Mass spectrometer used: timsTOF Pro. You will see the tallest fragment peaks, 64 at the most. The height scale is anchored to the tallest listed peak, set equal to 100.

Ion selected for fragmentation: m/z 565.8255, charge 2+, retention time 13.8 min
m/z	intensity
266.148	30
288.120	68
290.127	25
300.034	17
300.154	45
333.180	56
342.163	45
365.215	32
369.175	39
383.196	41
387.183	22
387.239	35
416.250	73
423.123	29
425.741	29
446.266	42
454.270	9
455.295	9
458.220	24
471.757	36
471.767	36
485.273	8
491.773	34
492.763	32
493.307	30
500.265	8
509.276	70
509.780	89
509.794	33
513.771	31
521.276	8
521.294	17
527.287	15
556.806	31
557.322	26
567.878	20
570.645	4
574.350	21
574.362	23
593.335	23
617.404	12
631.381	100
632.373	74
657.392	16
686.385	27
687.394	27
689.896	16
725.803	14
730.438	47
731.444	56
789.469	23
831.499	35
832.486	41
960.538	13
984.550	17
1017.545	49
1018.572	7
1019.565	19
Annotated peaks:
- 288.12: int GET
- 300.15: b3
- 333.18: y3
- 383.20: b4-H2O
- 387.18: int GETV
- 416.25: y8²⁺
- 446.27: y4
- 471.77: y9-H2O²⁺
- 492.76: b10²⁺
- 500.27: b5
- 509.28: y10²⁺
- 509.78: y10²⁺ 13C
- 557.32: parent-NH3²⁺
- 574.35: y5
- 631.38: y6
- 730.44: y7
- 831.50: y8
- 960.54: y9
- 984.55: b10
- 1017.55: y10
Likeliest peptide: IGETVGKLGEK (prob. 99%)
Modified residues: none
Formula: C49H87N13O17
Share of listed intensity explained: 48%
Bond coverage: 9 of 10
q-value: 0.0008
Observed mass: 1129.636 Da
Order not fixed by the main ion series: G9-E10